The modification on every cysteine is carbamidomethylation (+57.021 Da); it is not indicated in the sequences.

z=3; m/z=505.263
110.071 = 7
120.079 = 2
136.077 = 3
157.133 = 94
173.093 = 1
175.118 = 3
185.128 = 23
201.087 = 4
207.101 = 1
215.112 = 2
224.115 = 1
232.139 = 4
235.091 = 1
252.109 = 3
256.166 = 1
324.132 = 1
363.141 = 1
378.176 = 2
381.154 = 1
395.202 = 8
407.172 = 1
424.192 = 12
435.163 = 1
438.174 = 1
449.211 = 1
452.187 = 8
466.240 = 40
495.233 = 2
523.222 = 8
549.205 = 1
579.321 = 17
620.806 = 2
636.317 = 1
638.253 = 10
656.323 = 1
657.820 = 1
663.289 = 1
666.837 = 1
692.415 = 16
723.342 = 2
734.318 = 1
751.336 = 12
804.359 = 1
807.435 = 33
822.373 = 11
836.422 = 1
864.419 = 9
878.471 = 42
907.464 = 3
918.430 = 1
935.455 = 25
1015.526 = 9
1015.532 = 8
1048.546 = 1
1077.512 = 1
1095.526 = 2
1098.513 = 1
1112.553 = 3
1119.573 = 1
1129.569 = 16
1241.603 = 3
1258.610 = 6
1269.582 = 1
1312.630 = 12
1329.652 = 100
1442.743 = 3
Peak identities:
- 175.118: y1 +R
- 232.139: y2 +G
- 395.202: y3 +Y
- 466.240: y4 +A
- 579.321: y5 +I
- 692.415: y6 +L
- 807.435: y7 +D
- 878.471: y8 +A
- 1015.532: y9 +H
- 1129.569: y10 +N
- 1258.610: y11 +E
- 1329.652: y12 +A
- 1442.743: y13 +I
- 185.128: b2 +AI
- 256.166: b3 +A
- 636.317: b6 +ENH
- 822.373: b8 +AD
- 935.455: b9 +L
- 1048.546: b10 +I
- 1119.573: b11 +A
- 215.112: y2-NH3
- 378.176: y3-NH3
- 449.211: y4-NH3
- 1112.553: y10-NH3
- 1241.603: y11-NH3
- 620.806: y11-H2O++
- 1312.630: y12-NH3
- 656.323: y12-H2O++
- 804.359: b8-H2O
- 918.430: b9-NH3
- 157.133: a2
- 907.464: a9
- 173.093: internal AE-CO
- 201.087: internal AE
- 224.115: internal NH-CO
- 252.109: internal NH
- 324.132: internal HAD
- 363.141: internal ENH-H2O
- 381.154: internal ENH
- 438.174: internal NHAD
- 452.187: internal AENH
- 110.071: imm(H)
- 136.077: imm(Y)
Putative peptide: AIAENHADLIAYGR
Chance of being right: 0.99
Not ruled out: none in contention
Chemical formula: C66H104N20O21 | Intensity explained: 86% | Source protein: 12-oxophytodienoate reductase 2-like (E6C27_scaffold485G00730, A0A5A7VPK0) | Location: 315-328 | Organism: Cucumis melo | Order not fixed by the main ion series: none

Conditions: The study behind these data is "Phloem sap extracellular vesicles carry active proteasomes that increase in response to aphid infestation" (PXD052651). Species: Cucumis melo var. momordica. Experimental condition: material: phloem sap extracellular vesicles. Proteins were proteolysed with trypsin. MS/MS acquired on TripleTOF 5600.